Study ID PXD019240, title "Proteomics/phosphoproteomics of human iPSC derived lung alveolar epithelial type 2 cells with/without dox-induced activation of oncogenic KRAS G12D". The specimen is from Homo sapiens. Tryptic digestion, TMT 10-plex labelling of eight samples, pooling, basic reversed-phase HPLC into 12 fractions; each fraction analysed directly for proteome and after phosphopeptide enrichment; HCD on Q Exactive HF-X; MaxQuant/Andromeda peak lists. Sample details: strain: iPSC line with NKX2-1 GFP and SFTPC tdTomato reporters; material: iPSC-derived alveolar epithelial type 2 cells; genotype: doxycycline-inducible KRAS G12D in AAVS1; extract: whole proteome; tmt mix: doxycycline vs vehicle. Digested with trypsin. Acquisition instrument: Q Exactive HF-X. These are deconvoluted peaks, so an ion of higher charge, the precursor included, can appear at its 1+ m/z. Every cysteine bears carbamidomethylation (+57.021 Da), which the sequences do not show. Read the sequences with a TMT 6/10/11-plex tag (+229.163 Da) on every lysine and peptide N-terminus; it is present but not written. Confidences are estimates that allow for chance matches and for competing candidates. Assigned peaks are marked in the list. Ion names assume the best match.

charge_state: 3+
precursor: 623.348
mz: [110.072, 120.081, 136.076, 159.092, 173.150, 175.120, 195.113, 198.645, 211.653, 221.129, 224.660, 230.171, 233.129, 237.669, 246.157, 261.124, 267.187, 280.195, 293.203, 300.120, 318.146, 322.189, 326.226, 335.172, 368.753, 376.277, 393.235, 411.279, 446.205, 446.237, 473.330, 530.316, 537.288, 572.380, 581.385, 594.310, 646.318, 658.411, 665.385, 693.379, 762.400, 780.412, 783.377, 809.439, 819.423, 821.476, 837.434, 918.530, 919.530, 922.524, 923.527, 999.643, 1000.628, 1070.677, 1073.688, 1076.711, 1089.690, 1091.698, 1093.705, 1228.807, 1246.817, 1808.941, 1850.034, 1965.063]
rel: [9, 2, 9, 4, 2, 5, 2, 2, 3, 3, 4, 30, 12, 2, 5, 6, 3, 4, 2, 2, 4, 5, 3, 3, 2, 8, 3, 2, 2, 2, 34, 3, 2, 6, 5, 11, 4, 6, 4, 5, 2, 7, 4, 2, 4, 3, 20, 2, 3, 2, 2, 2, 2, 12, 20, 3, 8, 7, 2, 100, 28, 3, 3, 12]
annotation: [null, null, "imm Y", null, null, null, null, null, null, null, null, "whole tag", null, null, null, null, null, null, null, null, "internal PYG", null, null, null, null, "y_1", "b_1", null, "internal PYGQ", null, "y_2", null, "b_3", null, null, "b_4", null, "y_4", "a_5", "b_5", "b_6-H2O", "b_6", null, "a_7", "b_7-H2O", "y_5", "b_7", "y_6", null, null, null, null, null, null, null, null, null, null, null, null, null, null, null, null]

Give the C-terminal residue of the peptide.
Lysine, symbol K.

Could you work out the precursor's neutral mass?
Taking the proton mass 1.00728 off the m/z and then multiplying by 3 gives 1867.022 Da.

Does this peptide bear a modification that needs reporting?
No, there is none to report.

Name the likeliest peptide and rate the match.
YGSGVSGIPYGQPK
Estimated confidence: 99%
Lower-ranked matches: -

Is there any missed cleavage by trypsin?
Count: 0.

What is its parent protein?
Sialidase-1 (NEU1, Q99519), residues 242 to 255.

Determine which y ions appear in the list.
y1, y2, y4, y5 and y6.